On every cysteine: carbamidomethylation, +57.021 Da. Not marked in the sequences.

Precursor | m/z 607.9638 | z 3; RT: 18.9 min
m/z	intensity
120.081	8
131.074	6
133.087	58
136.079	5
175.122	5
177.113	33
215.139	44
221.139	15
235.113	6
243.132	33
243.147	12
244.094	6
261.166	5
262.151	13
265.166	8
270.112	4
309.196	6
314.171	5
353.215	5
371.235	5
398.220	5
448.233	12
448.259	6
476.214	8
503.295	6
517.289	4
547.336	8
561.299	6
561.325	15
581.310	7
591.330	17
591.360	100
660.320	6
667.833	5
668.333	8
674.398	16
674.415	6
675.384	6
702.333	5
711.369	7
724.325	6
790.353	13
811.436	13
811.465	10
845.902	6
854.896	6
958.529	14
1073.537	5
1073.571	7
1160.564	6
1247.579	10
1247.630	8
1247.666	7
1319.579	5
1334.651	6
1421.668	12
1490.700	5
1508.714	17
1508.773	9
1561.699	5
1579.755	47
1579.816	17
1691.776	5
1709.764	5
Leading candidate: LEASSSSSDFHLLWSR, probability 0.50; alternatively IEASSSSSDFHLLWSR, probability 0.50
Leucine and isoleucine cannot be told apart here.
Precursor neutral mass: 1820.870 Da
Interpreted peaks (first sequence): 262.151 y2, 448.233 y3, 561.325 y4, 674.398 y5, 811.465 y6, 958.529 y7, 1073.537 y8, 1160.564 y9, 1247.630 y10, 1334.651 y11, 667.833 y11^2+, 1421.668 y12, 1508.714 y13, 1579.755 y14, 854.896 y15^2+, 243.132 b2, 314.171 b3, 702.333 y12-18^2+, 1490.700 y13-18, 1691.776 y15-17, 845.902 y15-18^2+, 215.139 a2, 398.220 internal FHL, 120.081 F immonium, 668.333 y11^2+ isotope

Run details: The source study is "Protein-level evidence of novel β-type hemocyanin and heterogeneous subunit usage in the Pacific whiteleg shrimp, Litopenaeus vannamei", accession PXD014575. Biological source: Penaeus vannamei. Sample conditions: material: hemolymph. Digestion enzyme: trypsin. Analysis was carried out on TripleTOF 5600.